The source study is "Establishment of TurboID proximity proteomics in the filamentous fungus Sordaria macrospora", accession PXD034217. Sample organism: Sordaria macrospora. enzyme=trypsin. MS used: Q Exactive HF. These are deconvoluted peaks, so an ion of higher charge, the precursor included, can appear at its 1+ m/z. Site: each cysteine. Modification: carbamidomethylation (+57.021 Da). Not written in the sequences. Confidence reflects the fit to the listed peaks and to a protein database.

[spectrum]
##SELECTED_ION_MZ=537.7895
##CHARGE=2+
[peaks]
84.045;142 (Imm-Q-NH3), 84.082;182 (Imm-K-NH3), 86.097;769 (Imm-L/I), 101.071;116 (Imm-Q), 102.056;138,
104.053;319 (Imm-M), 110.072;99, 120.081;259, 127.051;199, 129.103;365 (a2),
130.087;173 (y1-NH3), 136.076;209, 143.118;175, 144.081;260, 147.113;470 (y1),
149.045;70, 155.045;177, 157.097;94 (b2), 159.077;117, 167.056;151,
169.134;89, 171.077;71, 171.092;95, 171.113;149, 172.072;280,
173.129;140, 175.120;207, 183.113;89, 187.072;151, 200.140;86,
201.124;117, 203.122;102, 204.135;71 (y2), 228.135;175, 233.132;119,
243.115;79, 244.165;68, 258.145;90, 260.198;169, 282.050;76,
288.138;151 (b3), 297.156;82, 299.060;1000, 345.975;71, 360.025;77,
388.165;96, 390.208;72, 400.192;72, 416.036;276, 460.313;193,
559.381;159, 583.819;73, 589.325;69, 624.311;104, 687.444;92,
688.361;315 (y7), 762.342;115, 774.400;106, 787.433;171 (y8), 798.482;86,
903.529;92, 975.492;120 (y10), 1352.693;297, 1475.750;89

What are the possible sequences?
VGMVGDAQIGK
P(correct): 0.90